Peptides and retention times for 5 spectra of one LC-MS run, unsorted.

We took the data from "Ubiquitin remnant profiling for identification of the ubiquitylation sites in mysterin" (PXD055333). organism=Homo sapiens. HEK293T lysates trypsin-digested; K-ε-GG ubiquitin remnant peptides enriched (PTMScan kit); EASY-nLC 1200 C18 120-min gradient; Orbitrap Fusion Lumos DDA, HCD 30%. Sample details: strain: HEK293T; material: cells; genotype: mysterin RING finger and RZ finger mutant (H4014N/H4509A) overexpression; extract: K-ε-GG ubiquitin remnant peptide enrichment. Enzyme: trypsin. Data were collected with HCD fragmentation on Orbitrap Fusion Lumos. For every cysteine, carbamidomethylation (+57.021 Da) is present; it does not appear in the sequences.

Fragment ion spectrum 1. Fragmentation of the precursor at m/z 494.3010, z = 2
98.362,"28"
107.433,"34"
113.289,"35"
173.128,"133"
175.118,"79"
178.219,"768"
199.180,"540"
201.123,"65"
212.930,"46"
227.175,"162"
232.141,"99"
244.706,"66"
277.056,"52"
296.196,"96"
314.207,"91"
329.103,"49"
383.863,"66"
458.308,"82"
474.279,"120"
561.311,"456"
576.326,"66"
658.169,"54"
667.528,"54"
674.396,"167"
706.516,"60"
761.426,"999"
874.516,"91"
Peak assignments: 175.118 = y1, 474.279 = y3, 561.311 = y4, 674.396 = y5, 761.426 = y6, 874.516 = y7, 227.175 = b2, 314.207 = b3, 296.196 = b3-H2O, 199.180 = a2, 173.128 = int LS-CO, 201.123 = int LS
Candidate peptides: {"LLSISGK[+114.0429]R": "99%"}
RT: 41.2 min

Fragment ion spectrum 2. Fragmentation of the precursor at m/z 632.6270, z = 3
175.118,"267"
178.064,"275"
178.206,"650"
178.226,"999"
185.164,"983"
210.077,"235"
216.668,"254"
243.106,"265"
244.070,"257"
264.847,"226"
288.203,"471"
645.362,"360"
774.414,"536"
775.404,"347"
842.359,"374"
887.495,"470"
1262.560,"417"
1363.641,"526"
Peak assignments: 175.118 = y1, 288.203 = y2, 645.362 = y4, 774.414 = y5, 887.495 = y6, 1363.641 = y10, 842.359 = y12^2, 185.164 = a2
Candidate peptides: {"VICCTEDMLEK[+114.0429]DLR": "99%"}
RT: 64.1 min

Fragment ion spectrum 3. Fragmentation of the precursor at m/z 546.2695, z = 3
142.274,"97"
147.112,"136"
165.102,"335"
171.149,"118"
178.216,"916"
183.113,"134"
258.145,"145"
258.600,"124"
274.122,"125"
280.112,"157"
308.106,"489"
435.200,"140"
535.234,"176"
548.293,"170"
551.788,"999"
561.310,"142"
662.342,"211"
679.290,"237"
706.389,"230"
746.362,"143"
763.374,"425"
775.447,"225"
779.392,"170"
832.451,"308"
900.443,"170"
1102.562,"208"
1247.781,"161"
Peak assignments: 147.112 = y1, 435.200 = y3, 548.293 = y4, 763.374 = y6, 1102.562 = y8, 551.788 = y8^2, 308.106 = b2, 535.234 = b4, 258.145 = y2-NH3, 746.362 = y6-NH3, 280.112 = a2, 274.122 = int CL
Candidate peptides: {"FCLNPK[+114.0429]TNLCQK": "99%"}
RT: 54.3 min

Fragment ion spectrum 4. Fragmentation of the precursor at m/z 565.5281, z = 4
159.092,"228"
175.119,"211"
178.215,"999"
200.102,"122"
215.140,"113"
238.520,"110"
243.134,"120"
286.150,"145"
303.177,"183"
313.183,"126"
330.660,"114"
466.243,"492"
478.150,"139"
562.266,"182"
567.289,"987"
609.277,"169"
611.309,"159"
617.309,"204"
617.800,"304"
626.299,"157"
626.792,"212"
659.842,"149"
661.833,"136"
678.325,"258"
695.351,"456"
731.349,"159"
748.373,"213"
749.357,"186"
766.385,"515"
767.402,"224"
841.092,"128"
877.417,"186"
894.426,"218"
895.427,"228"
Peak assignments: 175.119 = y1, 303.177 = y2, 466.243 = y3, 567.289 = y4, 695.351 = y5, 766.385 = y6, 895.427 = y7, 562.266 = b8^2, 626.299 = b9^2, 286.150 = y2-NH3, 678.325 = y5-NH3, 748.373 = y6-H2O, 749.357 = y6-NH3, 877.417 = y7-H2O, 659.842 = y11-H2O^2, 200.102 = int AQ, 215.140 = int LE-CO, 243.134 = int LE, 159.092 = immonium W
Candidate peptides: {"WENHNK[+114.0429]SLQLEAQTYQR": "99%"}
RT: 51.0 min

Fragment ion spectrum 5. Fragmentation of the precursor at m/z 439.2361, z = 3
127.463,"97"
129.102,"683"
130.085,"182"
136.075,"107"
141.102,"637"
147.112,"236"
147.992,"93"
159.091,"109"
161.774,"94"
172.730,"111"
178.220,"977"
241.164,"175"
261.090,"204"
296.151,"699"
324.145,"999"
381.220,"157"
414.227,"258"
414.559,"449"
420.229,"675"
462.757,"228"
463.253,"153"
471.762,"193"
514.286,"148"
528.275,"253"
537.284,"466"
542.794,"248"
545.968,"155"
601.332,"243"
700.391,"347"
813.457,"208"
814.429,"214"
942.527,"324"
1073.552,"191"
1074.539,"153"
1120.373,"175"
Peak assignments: 147.112 = y1, 381.220 = y3, 700.391 = y5, 813.457 = y6, 942.527 = y7, 471.762 = y7^2, 1073.552 = y8, 537.284 = y8^2, 129.102 = y1-H2O, 130.085 = y1-NH3, 462.757 = y7-H2O^2, 463.253 = y7-NH3^2, 528.275 = y8-H2O^2, 136.075 = immonium Y
Candidate peptides: {"K[+114.0429]MEIYRPHK": "99%"}
RT: 33.8 min